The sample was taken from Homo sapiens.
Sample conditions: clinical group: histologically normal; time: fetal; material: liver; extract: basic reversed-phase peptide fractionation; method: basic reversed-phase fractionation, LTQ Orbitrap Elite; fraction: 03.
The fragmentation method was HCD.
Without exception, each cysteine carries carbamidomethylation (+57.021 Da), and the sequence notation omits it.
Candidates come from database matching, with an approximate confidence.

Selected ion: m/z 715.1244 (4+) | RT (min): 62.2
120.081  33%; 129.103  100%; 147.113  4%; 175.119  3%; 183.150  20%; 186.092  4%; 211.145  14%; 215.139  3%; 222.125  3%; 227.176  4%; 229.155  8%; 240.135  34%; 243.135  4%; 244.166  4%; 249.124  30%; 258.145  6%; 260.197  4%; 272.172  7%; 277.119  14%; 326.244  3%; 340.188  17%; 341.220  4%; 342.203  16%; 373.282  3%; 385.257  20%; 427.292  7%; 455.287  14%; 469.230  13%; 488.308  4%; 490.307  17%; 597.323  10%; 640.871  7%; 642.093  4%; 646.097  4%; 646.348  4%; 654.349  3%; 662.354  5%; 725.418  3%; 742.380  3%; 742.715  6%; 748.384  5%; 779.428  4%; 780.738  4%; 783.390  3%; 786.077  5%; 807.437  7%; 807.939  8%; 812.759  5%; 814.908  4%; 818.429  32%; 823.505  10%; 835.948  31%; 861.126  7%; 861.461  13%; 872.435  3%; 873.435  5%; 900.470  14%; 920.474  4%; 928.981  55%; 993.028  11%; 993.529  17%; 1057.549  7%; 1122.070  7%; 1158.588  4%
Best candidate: FEKPLEEKGEGGEFSVDRPIIDRPI, probability 99%
PTMs: none
Precursor error: +1.0 ppm
Residues whose order the peaks leave open: F1-E2, G12-F14, S15-D17, P19-D22, P24-I25
Interpreted peaks: 120.081 is immonium F; 211.145 is y2-18; 215.139 is int LE-28; 227.176 is int II; 229.155 is y2; 240.135 is int EK-18; 243.135 is int LE; 249.124 is a2; 258.145 is int EK; 277.119 is b2; 340.188 is int PLE; 342.203 is int IID; 385.257 is y3; 469.230 is int PLEE; 490.307 is y8^2+; 597.323 is int PLEEK; 640.871 is y11^2+; 646.097 is y23^4+; 646.348 is y23^4+ 13C; 654.349 is int PLEEKG; 662.354 is y18^3+; 748.384 is y20^3+; 786.077 is y21^3+; 807.437 is y14^2+; 807.939 is y14^2+ 13C; 818.429 is y22^3+; 823.505 is y7; 835.948 is y15^2+; 861.126 is y23^3+; 861.461 is y23^3+ 13C; 873.435 is b7; 900.470 is y16^2+; 920.474 is y17-17^2+; 928.981 is y17^2+; 993.028 is y18^2+; 993.529 is y18^2+ 13C; 1057.549 is y19^2+; 1122.070 is y20^2+